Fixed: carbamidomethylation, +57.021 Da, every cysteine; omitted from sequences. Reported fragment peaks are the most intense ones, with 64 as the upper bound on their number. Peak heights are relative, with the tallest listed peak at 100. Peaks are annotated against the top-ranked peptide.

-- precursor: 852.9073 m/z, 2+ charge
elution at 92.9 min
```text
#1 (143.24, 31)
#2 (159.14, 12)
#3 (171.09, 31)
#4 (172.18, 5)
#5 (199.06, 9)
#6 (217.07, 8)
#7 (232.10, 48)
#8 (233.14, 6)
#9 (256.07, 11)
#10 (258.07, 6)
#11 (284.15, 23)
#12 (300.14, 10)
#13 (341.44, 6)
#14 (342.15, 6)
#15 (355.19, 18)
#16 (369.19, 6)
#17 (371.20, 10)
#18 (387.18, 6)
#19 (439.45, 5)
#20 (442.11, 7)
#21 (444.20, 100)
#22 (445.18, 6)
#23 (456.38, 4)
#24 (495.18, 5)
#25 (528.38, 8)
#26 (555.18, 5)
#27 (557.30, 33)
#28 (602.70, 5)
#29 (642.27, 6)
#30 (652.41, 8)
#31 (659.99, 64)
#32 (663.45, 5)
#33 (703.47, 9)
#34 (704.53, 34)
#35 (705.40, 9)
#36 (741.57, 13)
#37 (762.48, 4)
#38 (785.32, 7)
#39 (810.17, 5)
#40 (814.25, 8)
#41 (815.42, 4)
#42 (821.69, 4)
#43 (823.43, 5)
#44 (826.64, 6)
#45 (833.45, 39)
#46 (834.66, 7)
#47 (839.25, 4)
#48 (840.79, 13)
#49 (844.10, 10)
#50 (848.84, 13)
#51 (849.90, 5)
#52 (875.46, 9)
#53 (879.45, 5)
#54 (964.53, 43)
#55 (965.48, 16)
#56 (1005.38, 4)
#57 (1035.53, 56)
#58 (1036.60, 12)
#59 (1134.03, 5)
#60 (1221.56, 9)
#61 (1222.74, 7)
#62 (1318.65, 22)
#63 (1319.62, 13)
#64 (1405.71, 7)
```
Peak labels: 232.10 y2 +GR | 444.20 y4 +PD | 557.30 y5 +L | 704.53 y6 +F | 833.45 y7 +E | 964.53 y8 +M | 1035.53 y9 +A | 1221.56 y10 +W | 1318.65 y11 +P | 659.99 y11 2+ | 1405.71 y12 +S | 703.47 y12 2+ | 171.09 b2 +GL | 300.14 b3 +E | 387.18 b4 +S | 741.57 b7 +PWA | 369.19 b4-H2O | 652.41 b6-H2O | 143.24 a2 | 456.38 a5 | 642.27 a6 | 844.10 prec-H2O 2+ | 159.14 immonium W | 445.18 y4 13C | 705.40 y6 13C | 965.48 y8 13C | 1036.60 y9 13C | 1222.74 y10 13C | 1319.62 y11 13C
Interpretation: GLESPWAMEFLPDGR
Chance of being right: 0.99
Mods: none; Error: +1.4 ppm; Bonds covered: 11 of 14; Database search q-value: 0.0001; Order taken from the database: G1-L2, P12-D13, G14-R15

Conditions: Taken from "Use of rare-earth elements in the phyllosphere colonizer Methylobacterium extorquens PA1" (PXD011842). This sample is of Methylorubrum extorquens PA1 origin. Experimental condition: strain: PA1; material: bacterial cells; setting: in planta (Arabidopsis thaliana phyllosphere). Protein digestion was performed with trypsin. Tandem mass spectra were obtained on Orbitrap Fusion by means of HCD fragmentation. Fragment masses are of low resolution, good to about 0.5 m/z.